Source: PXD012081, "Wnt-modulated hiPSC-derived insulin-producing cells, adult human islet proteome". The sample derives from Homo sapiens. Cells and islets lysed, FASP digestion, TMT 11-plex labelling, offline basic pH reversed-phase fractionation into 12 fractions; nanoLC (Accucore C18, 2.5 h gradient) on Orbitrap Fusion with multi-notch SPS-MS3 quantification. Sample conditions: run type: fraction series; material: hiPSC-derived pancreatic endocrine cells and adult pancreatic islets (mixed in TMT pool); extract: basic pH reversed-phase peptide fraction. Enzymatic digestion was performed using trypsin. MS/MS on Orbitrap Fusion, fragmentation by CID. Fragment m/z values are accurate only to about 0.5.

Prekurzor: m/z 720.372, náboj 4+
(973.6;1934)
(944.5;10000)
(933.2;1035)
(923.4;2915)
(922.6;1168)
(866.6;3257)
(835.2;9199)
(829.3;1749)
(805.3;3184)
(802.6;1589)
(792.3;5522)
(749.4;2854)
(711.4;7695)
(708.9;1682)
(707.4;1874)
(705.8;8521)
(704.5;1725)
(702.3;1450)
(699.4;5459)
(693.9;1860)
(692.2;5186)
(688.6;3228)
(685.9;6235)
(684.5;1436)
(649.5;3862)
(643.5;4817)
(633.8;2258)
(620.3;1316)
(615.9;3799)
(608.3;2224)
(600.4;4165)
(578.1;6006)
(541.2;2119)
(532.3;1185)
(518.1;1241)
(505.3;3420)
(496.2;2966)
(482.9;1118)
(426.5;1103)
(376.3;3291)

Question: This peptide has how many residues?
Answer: 21 residues.

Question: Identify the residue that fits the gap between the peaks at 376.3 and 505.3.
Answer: Peak-to-peak difference 129.0; matches glutamate (E), residue mass 129.0.

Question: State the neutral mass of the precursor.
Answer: 2877.459 Da, calculated as (m/z − 1.00728) × 4.

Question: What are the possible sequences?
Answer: (tmt)-SHPPLHEYADLNQLTQGDQEK(tmt)
Chance of being right: 0.98

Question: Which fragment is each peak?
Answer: 376.3 -> y1, 505.3 -> y2, 518.1 -> y7 2+, 578.1 -> b13 3+, 615.9 -> b14 3+, 649.5 -> b15 3+, 692.2 -> b16 3+, 792.3 -> b19 3+, 802.6 -> b12 2+, 805.3 -> y5, 835.2 -> b20 3+, 866.6 -> b13 2+, 923.4 -> b14 2+, 973.6 -> b15 2+

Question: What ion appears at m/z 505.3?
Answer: Peak m/z 505.3 -> y2: the last 2 residues (EK), charge 1+.

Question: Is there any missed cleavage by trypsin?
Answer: No missed sites.